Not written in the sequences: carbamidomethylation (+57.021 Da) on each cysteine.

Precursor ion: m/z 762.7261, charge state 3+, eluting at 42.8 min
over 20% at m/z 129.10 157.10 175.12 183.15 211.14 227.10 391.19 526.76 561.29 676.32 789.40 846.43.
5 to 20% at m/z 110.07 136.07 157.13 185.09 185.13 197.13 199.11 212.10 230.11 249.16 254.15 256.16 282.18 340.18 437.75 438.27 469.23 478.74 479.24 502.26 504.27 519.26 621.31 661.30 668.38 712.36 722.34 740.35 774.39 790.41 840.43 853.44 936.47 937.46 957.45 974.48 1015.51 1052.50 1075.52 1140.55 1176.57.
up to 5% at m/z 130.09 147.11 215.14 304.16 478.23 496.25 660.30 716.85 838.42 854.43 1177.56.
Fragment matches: LA-CO internal = 157.13, y1 = 175.12, PL-CO internal = 183.15, LA internal = 185.13, TI-H2O internal = 197.13, PL internal = 211.14, AGT-H2O internal = 212.10, TI internal = 215.14, AGT internal = 230.11, APL internal = 282.18, y2 = 304.16, y3 = 391.19, y9-H2O²⁺ = 478.74, y4 = 504.27, y5 = 561.29, y6 = 676.32, b9-NH3 = 722.34, y7 = 789.40, y8 = 846.43, b18-NH3²⁺ = 854.43, y18-H2O²⁺ = 936.47, y9-NH3 = 957.45, y9 = 974.48
Best match: GGAPLAGTNKETTIQGLDGLSER via the M+1 peak (confidence 90%)
Modifications: none; Formula: C95H161N29O36; Organism: Homo sapiens; Residues the ladder does not order: G1-I14

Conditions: The origin of the sample is Homo sapiens. The spectra were recorded with HCD fragmentation.